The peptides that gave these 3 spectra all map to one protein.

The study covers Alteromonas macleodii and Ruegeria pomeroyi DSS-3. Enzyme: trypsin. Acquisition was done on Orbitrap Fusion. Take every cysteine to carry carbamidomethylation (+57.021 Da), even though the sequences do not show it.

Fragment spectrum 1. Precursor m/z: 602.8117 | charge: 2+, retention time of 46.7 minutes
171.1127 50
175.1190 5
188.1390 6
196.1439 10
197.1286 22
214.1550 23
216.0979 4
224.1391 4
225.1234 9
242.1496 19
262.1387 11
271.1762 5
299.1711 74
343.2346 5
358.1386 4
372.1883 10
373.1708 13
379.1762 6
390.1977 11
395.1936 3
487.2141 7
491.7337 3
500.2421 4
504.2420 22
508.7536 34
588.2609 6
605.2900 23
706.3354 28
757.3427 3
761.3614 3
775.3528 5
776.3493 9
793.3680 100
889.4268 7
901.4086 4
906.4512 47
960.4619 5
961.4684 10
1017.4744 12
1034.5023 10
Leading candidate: GIQISTTNQDK [confident, 99%]
Identified fragments:
171.1127	b2
214.1550	int IQ-CO
216.0979	int TN
242.1496	int IQ
262.1387	y2
271.1762	a3
299.1711	b3
372.1883	y3-H2O
373.1708	y3-NH3
390.1977	y3
487.2141	y4-NH3
504.2420	y4
508.7536	y9-H2O²⁺
588.2609	y5-NH3
605.2900	y5
706.3354	y6
775.3528	y7-H2O
793.3680	y7
889.4268	y8-NH3
906.4512	y8
1017.4744	y9-NH3
1034.5023	y9

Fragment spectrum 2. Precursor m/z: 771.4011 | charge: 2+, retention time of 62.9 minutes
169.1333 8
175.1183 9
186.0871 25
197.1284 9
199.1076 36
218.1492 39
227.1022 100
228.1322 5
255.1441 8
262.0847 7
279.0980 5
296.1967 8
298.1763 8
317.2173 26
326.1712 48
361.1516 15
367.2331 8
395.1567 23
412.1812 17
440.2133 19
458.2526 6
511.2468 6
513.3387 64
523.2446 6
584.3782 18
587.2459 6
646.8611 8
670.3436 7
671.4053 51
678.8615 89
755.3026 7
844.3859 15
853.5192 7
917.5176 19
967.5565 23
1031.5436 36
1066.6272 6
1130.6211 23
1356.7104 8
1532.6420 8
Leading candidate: ANPEVNM[Oxidation]VSAPVVAK [confident, 99%]
Identified fragments:
169.1333	int PV-CO
186.0871	b2
197.1284	int PV
199.1076	int PE-CO
218.1492	y2
227.1022	int PE
255.1441	a3
262.0847	int NM[Oxidation]
296.1967	int PVV
317.2173	y3
326.1712	int PEV
361.1516	int VNM[Oxidation]
367.2331	int APVV
395.1567	b4-NH3
412.1812	b4
440.2133	int NPEV
511.2468	b5
513.3387	y5
584.3782	y6
587.2459	int PEVNM[Oxidation]
646.8611	y13-CH4SO²⁺
670.3436	y13-NH3²⁺
671.4053	y7
678.8615	y13²⁺
755.3026	b7-NH3
917.5176	y9
967.5565	y10-CH4SO
1031.5436	y10
1066.6272	y11-CH4SO
1130.6211	y11
1356.7104	y13

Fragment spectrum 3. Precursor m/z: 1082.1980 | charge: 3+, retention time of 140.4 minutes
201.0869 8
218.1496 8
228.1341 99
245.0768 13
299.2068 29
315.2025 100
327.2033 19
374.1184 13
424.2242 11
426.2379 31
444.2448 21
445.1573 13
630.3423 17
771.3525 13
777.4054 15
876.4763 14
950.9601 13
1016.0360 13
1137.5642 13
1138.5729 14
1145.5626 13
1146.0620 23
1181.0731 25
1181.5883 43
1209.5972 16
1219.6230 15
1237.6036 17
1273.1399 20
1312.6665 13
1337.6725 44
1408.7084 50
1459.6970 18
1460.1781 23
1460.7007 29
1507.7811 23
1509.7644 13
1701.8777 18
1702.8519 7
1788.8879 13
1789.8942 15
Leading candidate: GGLVDEEALAEMLQSGHVAGAAFDVFSVEPAK [confident, 99%]
Identified fragments:
201.0869	int EA
218.1496	y2
228.1341	b3
245.0768	int DE
299.2068	a4
315.2025	y3
327.2033	b4
374.1184	int DEE
424.2242	b5-H2O
426.2379	y4-H2O
444.2448	y4
445.1573	int DEEA
630.3423	y6
771.3525	b8
777.4054	y7
876.4763	y8
1138.5729	y10
1145.5626	y22²⁺
1146.0620	y22²⁺ 13C
1181.0731	y23²⁺
1273.1399	y25²⁺
1337.6725	y13
1408.7084	y14
1459.6970	y28²⁺
1507.7811	y15
1701.8777	y17
1788.8879	y18
1789.8942	y18 13C

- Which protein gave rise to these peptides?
  D-3-phosphoglycerate dehydrogenase (serA, Q5LN57, Ruegeria pomeroyi).

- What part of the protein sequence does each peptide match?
  GGLVDEEALAEMLQSGHVAGAAFDVFSVEPAK (235-266), ANPEVNMVSAPVVAK (380-394), GIQISTTNQDK (397-407).

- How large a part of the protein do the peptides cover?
  They cover 58 of 531 residues (11%).